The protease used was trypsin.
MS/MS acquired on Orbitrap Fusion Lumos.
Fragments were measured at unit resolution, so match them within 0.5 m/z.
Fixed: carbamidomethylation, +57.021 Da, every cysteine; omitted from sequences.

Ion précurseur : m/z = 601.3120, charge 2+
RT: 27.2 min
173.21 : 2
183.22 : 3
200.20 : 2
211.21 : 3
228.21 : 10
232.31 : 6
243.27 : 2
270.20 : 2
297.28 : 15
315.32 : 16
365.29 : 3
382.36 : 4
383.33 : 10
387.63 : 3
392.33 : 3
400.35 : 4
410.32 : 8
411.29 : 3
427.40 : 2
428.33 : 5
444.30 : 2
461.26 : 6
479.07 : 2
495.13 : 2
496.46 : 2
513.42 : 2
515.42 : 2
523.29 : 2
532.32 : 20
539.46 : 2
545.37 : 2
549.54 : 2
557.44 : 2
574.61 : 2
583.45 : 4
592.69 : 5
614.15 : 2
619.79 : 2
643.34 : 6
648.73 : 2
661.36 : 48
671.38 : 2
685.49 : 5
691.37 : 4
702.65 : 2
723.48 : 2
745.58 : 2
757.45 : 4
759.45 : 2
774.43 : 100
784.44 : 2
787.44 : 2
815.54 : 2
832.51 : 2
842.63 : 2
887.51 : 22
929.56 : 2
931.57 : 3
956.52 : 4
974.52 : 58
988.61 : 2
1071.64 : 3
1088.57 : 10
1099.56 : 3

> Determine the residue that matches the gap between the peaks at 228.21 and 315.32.
The gap amounts to 87.11; the matching residue is serine (S) at residue mass 87.03.

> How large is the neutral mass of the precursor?
First m/z − 1.00728, then × 2: 1200.609 Da.

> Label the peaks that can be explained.
232.31: y2 +GR, 461.26: y4 +ND, 532.32: y5 +A, 661.36: y6 +E, 774.43: y7 +L, 887.51: y8 +I, 974.52: y9 +S, 1088.57: y10 +N, 228.21: b2 +LN, 315.32: b3 +S, 428.33: b4 +I, 643.34: y6-H2O, 757.45: y7-NH3, 956.52: y9-H2O, 1071.64: y10-NH3, 211.21: b2-NH3, 297.28: b3-H2O, 410.32: b4-H2O, 200.20: a2, 400.35: a4, 513.42: a5

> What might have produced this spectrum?
LNSILEANDGR (near certain)

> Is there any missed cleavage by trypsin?
The peptide contains none.